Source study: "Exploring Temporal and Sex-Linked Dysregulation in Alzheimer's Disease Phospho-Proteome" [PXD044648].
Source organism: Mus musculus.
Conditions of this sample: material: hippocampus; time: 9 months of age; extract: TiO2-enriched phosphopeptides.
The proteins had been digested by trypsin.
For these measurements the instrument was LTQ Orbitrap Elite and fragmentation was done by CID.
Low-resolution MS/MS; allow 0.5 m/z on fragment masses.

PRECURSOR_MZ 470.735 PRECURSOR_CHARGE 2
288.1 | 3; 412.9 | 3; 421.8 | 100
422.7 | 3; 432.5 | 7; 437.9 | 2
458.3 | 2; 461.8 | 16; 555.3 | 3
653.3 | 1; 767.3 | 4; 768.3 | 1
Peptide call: RTVS[Phospho]EIR, 0.35 or RT[Phospho]VSEIR, 0.25
Fragment assignments, taking the likeliest candidate: 288.1 [y2+]; 421.8 [precursor-H3PO4++]; 461.8 [precursor-H2O++]; 555.3 [b5-H3PO4+]; 653.3 [b5+]; 767.3 [y6-NH3+]; 768.3 [y6-NH3+ isotope]